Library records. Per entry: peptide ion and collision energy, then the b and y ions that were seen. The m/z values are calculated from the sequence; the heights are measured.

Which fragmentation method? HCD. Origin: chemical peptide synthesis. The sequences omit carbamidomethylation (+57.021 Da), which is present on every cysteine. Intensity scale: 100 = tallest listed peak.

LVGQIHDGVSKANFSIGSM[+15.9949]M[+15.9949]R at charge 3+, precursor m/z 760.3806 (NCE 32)
[175.119,32%] "y1",
[213.160,100%] "b2",
[270.181,17%] "b3",
[322.154,7%] "y2",
[398.240,61%] "b4",
[511.324,10%] "b5",
[556.222,20%] "y4",
[567.817,10%] "b11++",
[603.336,29%] "b12++",
[613.243,100%] "y5",
[637.305,7%] "y11++",
[648.383,17%] "b6",
[660.357,24%] "b13++",
[680.821,10%] "y12++",
[726.327,49%] "y6",
[733.891,20%] "b14++",
[758.866,22%] "y14++",
[763.410,32%] "b7",
[777.407,17%] "b15++",
[813.359,80%] "y7",
[816.379,22%] "y15++",
[820.431,17%] "b8",
[884.909,46%] "y16++",
[919.500,44%] "b9",
[941.451,15%] "y17++",
[960.428,29%] "y8",
[979.494,10%] "b19++",
[1006.532,27%] "b10",
[1033.991,29%] "y19++",
[1074.471,32%] "y9",
[1083.525,12%] "y20++",
[1134.627,12%] "b11",
[1145.508,15%] "y10",
[1360.635,7%] "y12"

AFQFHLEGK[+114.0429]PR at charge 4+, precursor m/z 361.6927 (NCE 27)
[136.589,9%] "y2++",
[175.119,22%] "y1",
[191.115,94%] "y4+++",
[219.113,15%] "b2",
[257.658,4%] "y3++",
[272.172,100%] "y2",
[458.242,3%] "y10+++",
[475.762,19%] "y7++",
[514.310,22%] "y3",
[549.296,21%] "y8++",
[571.331,38%] "y4",
[613.325,9%] "y9++",
[700.374,37%] "y5",
[813.458,36%] "y6",
[950.517,6%] "y7"

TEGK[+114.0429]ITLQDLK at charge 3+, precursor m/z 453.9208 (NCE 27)
[147.113,16%] "y1",
[231.098,57%] "b2",
[252.145,2%] "y4++",
[260.197,50%] "y2",
[265.632,6%] "b4++",
[288.119,3%] "b3",
[308.687,10%] "y5++",
[359.211,7%] "y6++",
[372.698,6%] "b6++",
[375.224,21%] "y3",
[415.753,2%] "y7++",
[503.282,47%] "y4",
[530.257,16%] "b4",
[536.822,20%] "y8++",
[565.332,29%] "y9++",
[616.366,69%] "y5",
[629.854,2%] "y10++",
[643.341,12%] "b5",
[717.414,100%] "y6",
[744.389,10%] "b6",
[830.498,53%] "y7",
[857.473,3%] "b7"

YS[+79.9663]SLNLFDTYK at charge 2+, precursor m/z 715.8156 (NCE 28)
[147.113,18%] "y1",
[310.176,14%] "y2",
[331.069,15%] "b2",
[411.224,33%] "y3",
[418.101,3%] "b3",
[507.269,5%] "y8++",
[526.251,39%] "y4",
[673.319,84%] "y5",
[786.403,58%] "y6",
[900.446,100%] "y7",
[1013.530,40%] "y8",
[1100.562,37%] "y9",
[1267.561,11%] "y10"

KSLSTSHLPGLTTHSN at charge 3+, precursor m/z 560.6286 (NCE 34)
[133.061,21%] "y1",
[216.134,4%] "b2",
[220.093,16%] "y2",
[329.218,2%] "b3",
[357.152,33%] "y3",
[371.198,89%] "b7++",
[413.706,69%] "y8++",
[416.250,2%] "b4",
[427.740,15%] "b8++",
[458.199,15%] "y4",
[470.248,8%] "y9++",
[504.777,2%] "b10++",
[517.298,3%] "b5",
[538.778,2%] "y10++",
[559.247,17%] "y5",
[582.294,2%] "y11++",
[604.330,28%] "b6",
[662.367,2%] "b13++",
[672.331,9%] "y6",
[676.334,10%] "y13++",
[729.353,29%] "y7",
[732.876,2%] "y14++",
[741.389,71%] "b7",
[776.392,9%] "y15++",
[826.405,100%] "y8",
[854.473,25%] "b8",
[939.489,4%] "y9",
[1076.548,1%] "y10",
[1163.580,1%] "y11"

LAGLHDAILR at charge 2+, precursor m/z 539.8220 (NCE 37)
[175.119,27%] "y1",
[185.128,23%] "b2",
[242.150,46%] "b3",
[288.203,7%] "y2",
[362.709,100%] "y6++",
[401.287,6%] "y3",
[419.251,8%] "y7++",
[447.761,24%] "y8++",
[472.324,52%] "y4",
[483.280,40%] "y9++",
[492.293,3%] "b5",
[587.351,76%] "y5",
[607.320,6%] "b6",
[678.357,6%] "b7",
[724.410,61%] "y6",
[791.441,3%] "b8",
[837.494,5%] "y7",
[894.516,30%] "y8",
[965.553,11%] "y9"

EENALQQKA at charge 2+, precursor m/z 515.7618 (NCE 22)
[218.150,48%] "y2",
[259.092,30%] "b2",
[346.208,45%] "y3",
[373.135,8%] "b3",
[386.719,23%] "y7++",
[444.173,14%] "b4",
[474.267,100%] "y4",
[557.257,17%] "b5",
[587.351,88%] "y5",
[658.388,36%] "y6",
[685.315,12%] "b6",
[772.431,75%] "y7",
[813.374,9%] "b7",
[901.474,22%] "y8"

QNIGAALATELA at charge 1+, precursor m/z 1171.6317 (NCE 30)
[243.109,79%] "b2",
[356.193,96%] "b3",
[413.214,21%] "b4",
[484.251,62%] "b5",
[555.289,100%] "b6",
[668.373,71%] "b7",
[739.410,46%] "b8",
[840.457,21%] "b9",
[969.500,33%] "b10"

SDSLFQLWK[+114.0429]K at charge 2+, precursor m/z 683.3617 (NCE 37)
[147.113,25%] "y1",
[203.066,76%] "b2",
[290.098,87%] "b3",
[389.251,100%] "y2",
[403.182,12%] "b4",
[482.274,7%] "y6++",
[575.330,72%] "y3",
[688.414,52%] "y4",
[816.473,27%] "y5",
[963.541,55%] "y6",
[1163.657,9%] "y8"